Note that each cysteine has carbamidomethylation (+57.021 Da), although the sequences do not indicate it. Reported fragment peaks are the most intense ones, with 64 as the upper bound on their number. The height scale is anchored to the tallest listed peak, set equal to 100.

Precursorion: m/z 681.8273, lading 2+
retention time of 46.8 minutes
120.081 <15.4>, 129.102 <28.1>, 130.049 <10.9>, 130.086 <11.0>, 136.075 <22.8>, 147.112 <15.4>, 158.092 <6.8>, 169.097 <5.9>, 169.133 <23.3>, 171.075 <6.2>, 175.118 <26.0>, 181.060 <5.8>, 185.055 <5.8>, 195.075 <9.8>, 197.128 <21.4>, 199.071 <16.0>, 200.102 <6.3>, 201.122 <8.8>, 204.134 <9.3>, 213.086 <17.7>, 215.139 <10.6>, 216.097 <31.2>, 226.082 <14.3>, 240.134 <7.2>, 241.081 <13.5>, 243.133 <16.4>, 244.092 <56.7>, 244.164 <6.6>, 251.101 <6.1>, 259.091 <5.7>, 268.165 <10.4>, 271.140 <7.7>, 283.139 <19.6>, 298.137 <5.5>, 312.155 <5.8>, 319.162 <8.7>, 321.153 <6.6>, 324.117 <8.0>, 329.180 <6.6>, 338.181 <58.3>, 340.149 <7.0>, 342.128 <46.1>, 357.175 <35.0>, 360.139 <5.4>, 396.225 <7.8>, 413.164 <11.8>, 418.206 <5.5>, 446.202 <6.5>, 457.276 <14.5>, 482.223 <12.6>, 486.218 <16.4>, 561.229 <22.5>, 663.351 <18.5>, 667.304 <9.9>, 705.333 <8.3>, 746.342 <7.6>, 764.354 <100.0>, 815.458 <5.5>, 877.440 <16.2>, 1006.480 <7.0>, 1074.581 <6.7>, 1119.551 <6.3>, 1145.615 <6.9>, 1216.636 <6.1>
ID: NELEIPGQYDGK (99%)
Calculated monoisotopic mass: 1361.6463 Da
Explained intensity: 53%
Bond coverage: 9 of 11
Protein match: DNA-dependent protein kinase catalytic subunit (Prkdc, P97313)
Residues: 3697-3708
Organism: Mus musculus
Observed mass: 1361.640 Da
What each peak is: 129.10 y(1)-H2O, 130.09 y(1)-NH3, 136.08 imm(Y), 147.11 y(1), 204.13 y(2), 215.14 int(EL-CO), 216.10 a(2), 226.08 b(2)-H2O, 243.13 int(EL), 244.09 b(2), 268.17 int(IPG), 283.14 int(PGQ), 319.16 y(3), 329.18 a(3), 340.15 b(3)-NH3, 357.18 b(3), 396.23 int(IPGQ), 446.20 int(PGQY), 482.22 y(4), 486.22 b(4), 561.23 int(PGQYD), 667.30 y(6), 746.34 y(7)-H2O, 764.35 y(7), 877.44 y(8), 1006.48 y(9)

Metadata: Sample origin: Mus musculus. Recorded for this sample: material: male germ cells; fraction: fraction 1. Protein cleavage by trypsin. Fragmentation: HCD; instrument: Q Exactive HF.